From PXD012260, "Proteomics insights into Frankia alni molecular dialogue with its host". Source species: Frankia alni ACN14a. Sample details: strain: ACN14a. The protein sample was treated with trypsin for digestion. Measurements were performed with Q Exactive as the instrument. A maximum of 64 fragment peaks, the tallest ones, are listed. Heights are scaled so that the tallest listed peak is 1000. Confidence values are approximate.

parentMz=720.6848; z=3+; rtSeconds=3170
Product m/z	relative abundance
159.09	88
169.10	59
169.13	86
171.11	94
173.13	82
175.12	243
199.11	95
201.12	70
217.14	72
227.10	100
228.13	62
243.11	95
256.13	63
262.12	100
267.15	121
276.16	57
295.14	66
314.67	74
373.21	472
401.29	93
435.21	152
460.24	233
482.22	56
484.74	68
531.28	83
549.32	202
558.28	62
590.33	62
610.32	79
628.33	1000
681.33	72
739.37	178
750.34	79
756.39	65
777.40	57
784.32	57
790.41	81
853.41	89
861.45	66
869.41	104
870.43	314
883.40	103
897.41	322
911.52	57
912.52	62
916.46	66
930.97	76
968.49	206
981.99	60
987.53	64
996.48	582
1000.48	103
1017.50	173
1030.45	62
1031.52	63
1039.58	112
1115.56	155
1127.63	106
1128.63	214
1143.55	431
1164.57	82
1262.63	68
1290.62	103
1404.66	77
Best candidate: LSDDRYFVFFNQPASPEK
ID confidence: 99%
Molecular formula: C100H142N24O30 | Calculated mass: 2159.0324 Da | Share of listed intensity explained: 69% | Cleavages seen: 12 of 17 | Species: Frankia alni
Explained peaks:
ion	m/z
int(PA)	169.10
a2	173.13
int(PE-CO)	199.11
b2	201.12
int(PE)	227.10
int(NQ)	243.11
int(PAS)	256.13
int(FN)	262.12
int(FF-CO)	267.15
y2	276.16
int(FF)	295.14
y6 2+	314.67
y3	373.21
y4	460.24
int(PASPE)	482.22
y5	531.28
y6-H2O	610.32
y6	628.33
y7-NH3	739.37
b6	750.34
y7	756.39
y8-NH3	853.41
a7	869.41
y8	870.43
b7	897.41
a8	968.49
b8	996.48
y9-NH3	1000.48
y9	1017.50
a9	1115.56
b9	1143.55
y10	1164.57
a10	1262.63
b10	1290.62
b11	1404.66